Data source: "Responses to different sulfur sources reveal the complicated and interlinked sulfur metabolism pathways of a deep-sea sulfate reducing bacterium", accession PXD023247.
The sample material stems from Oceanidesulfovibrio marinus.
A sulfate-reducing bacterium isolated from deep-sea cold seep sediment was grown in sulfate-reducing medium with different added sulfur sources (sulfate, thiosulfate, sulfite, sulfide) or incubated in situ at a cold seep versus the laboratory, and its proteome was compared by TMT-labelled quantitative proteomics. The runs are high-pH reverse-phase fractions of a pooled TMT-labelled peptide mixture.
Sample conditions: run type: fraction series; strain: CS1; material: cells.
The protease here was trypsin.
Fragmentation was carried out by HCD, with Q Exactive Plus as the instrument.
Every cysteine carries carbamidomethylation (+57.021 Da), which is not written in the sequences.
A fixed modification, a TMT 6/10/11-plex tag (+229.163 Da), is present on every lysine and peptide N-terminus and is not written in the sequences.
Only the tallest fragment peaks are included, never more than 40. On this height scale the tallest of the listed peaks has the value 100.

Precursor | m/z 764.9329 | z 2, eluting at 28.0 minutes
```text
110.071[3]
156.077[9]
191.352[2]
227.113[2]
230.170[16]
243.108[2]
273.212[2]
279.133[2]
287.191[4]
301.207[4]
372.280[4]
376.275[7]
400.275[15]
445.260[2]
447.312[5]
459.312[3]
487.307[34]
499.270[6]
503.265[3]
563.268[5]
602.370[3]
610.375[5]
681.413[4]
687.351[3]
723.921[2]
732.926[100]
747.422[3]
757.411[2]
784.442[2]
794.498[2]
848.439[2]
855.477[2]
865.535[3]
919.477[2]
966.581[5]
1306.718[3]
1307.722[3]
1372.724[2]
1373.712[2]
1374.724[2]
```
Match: AM(+15.99)DTALAYAK (good)
PTMs: oxidation on M2; Theoretical neutral mass: 1527.8373 Da; Intensity explained: 61%; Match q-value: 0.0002; From protein: Ketol-acid reductoisomerase (NADP(+)) (ilvC, A0A6P1ZGI2); Species: Oceanidesulfovibrio marinus; Neutral mass: 1527.851 Da
Fragment matches: 376.275 [y1], 447.312 [y2], 610.375 [y3], 681.413 [y4], 794.498 [y5], 865.535 [y6], 966.581 [y7], 301.207 [b1], 563.268 [b3], 848.439 [b6], 919.477 [b7], 499.270 [b3-CH4SO], 784.442 [b6-CH4SO], 855.477 [b7-CH4SO], 273.212 [a1], 732.926 [precursor-CH4SO²⁺], 230.170 [intact tag]